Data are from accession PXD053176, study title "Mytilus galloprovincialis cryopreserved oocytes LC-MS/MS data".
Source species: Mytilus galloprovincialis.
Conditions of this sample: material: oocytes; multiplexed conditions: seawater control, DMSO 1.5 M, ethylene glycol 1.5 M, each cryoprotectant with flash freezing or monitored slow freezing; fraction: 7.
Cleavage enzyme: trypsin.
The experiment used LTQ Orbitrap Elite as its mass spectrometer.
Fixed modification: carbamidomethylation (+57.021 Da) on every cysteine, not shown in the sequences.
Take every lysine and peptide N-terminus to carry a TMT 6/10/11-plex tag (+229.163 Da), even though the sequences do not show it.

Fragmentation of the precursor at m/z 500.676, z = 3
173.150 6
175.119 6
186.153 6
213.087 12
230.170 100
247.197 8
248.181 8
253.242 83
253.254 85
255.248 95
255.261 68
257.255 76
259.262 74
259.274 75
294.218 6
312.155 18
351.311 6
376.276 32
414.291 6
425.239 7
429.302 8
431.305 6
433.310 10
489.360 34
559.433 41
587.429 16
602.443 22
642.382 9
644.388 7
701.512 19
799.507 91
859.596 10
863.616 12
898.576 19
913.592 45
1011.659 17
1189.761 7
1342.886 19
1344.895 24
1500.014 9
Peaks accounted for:
mz,ion
376.28,y1 +K
489.36,y2 +L
602.44,y3 +L
701.51,y4 +V
913.59,y6 +PD
587.43,b1 +K
294.22,b1^2+
799.51,b3 +PD
898.58,b4 +V
1011.66,b5 +L
559.43,a1
1500.01,p
312.16,int PDV
425.24,int PDVL
230.17,whole tag
Rank 1: KPDVLLK 0.95
Chemical formula: C62[13C]12H129N12[15N]3O16; Theoretical neutral mass: 1499.0055 Da; Matched intensity: 40%; Cleavages seen: 5 of 6; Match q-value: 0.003; From protein: Mitochondrial proton/calcium exchanger protein (MGAL_10B055056, A0A8B6GYG8); Taxon: Mytilus galloprovincialis; Observed mass: 1499.006 Da